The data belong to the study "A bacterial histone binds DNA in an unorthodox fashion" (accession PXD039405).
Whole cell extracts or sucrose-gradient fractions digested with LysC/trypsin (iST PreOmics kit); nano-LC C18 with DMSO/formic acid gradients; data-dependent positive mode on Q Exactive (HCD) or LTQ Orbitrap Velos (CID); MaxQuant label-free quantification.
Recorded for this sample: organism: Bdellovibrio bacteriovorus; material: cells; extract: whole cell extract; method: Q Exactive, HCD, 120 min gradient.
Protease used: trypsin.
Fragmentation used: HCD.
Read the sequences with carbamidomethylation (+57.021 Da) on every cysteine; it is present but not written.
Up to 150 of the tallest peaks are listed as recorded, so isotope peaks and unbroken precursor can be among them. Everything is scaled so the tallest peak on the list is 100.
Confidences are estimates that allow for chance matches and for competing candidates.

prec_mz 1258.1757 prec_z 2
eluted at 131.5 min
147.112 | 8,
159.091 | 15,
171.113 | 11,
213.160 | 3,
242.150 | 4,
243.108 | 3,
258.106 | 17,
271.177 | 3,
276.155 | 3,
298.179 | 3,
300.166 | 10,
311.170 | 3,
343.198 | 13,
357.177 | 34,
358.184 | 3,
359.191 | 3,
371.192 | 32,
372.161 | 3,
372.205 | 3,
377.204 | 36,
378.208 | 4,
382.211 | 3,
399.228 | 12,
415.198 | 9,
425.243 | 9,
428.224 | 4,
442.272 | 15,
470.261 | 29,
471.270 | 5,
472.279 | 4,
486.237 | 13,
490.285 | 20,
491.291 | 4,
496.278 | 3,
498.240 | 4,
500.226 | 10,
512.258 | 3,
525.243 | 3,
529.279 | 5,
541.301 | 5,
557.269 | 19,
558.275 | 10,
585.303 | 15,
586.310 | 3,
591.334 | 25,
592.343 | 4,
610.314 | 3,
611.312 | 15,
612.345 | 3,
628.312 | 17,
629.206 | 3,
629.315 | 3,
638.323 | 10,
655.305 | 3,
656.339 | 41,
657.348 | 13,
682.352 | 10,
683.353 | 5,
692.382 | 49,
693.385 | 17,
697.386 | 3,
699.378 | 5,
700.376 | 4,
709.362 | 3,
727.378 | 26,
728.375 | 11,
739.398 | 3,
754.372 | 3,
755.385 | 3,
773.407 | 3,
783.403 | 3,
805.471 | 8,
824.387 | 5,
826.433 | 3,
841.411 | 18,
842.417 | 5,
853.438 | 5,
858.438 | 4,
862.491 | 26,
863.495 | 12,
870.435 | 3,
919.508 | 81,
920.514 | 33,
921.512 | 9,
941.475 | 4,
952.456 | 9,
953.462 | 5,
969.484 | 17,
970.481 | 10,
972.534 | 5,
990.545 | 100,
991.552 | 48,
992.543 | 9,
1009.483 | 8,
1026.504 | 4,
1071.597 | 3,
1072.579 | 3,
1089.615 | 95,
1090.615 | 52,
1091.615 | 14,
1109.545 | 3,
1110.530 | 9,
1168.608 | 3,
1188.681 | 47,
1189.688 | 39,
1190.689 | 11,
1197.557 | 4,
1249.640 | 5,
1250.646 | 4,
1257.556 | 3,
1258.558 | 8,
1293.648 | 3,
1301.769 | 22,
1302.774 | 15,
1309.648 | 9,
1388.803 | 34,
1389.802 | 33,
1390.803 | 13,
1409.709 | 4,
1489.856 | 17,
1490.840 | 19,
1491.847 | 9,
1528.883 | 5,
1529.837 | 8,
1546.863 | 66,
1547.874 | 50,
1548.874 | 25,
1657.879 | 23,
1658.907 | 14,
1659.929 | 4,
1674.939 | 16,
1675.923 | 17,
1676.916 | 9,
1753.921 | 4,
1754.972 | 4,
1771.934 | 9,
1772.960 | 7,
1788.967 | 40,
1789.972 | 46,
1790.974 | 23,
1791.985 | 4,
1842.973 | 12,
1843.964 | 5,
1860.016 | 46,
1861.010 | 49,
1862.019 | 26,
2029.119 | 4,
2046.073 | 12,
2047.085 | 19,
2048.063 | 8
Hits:
1. VAADLWANQGTSLVVAGGITTLTEK (99%)
Theoretical neutral mass: 2514.3330 Da
Mass error: +1.5 ppm
Matched intensity: 80%
Bond coverage: 23 of 24
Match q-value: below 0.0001
Protein's organism: Bdellovibrio bacteriovorus
Fragment annotation: 147.112 -> y1; 159.091 -> W immonium; 171.113 -> b2; 213.160 -> internal LV; 242.150 -> b3; 243.108 -> internal NQ; 276.155 -> y2; 357.177 -> b4; 358.184 -> b4 13C; 359.191 -> y3-H2O; 371.192 -> internal AADL; 377.204 -> y3; 378.208 -> y3 13C; 415.198 -> internal DLW; 470.261 -> b5; 472.279 -> y4-H2O; 486.237 -> internal ADLW; 490.285 -> y4; 491.291 -> y4 13C; 500.226 -> internal WANQ; 591.334 -> y5; 638.323 -> b6-H2O; 656.339 -> b6; 657.348 -> b6 13C; 692.382 -> y6; 693.385 -> y6 13C; 699.378 -> a7; 700.376 -> a7 13C; 709.362 -> b7-H2O; 727.378 -> b7; 728.375 -> b7 13C; 805.471 -> y7; 824.387 -> b8-NH3; 841.411 -> b8; 842.417 -> b8 13C; 862.491 -> y8; 863.495 -> y8 13C; 919.508 -> y9; 920.514 -> y9 13C; 921.512 -> y9 13C2; 952.456 -> b9-NH3; 953.462 -> b9-NH3 13C; 969.484 -> b9; 970.481 -> b9 13C; 972.534 -> y10-H2O; 990.545 -> y10; 991.552 -> y10 13C; 1009.483 -> b10-NH3; 1026.504 -> b10; 1071.597 -> y11-H2O; 1072.579 -> y11-NH3; 1089.615 -> y11; 1090.615 -> y11 13C; 1091.615 -> y11 13C2; 1109.545 -> b11-H2O; 1110.530 -> b11-NH3; 1188.681 -> y12; 1189.688 -> y12 13C; 1190.689 -> y12 13C2; 1197.557 -> b12-NH3; 1301.769 -> y13; 1302.774 -> y13 13C; 1309.648 -> b13-H2O; 1388.803 -> y14; 1389.802 -> y14 13C; 1390.803 -> y14 13C2; 1409.709 -> b14-NH3; 1489.856 -> y15; 1529.837 -> y16-NH3; 1546.863 -> y16; 1547.874 -> y16 13C; 1548.874 -> y16 13C2; 1674.939 -> y17; 1771.934 -> y18-NH3; 1788.967 -> y18; 1789.972 -> y18 13C; 1790.974 -> y18 13C2; 1791.985 -> y18 13C3; 1842.973 -> y19-NH3; 1843.964 -> y19-NH3 13C; 1860.016 -> y19; 1861.010 -> y19 13C; 1862.019 -> y19 13C2; 2046.073 -> y20; 2047.085 -> y20 13C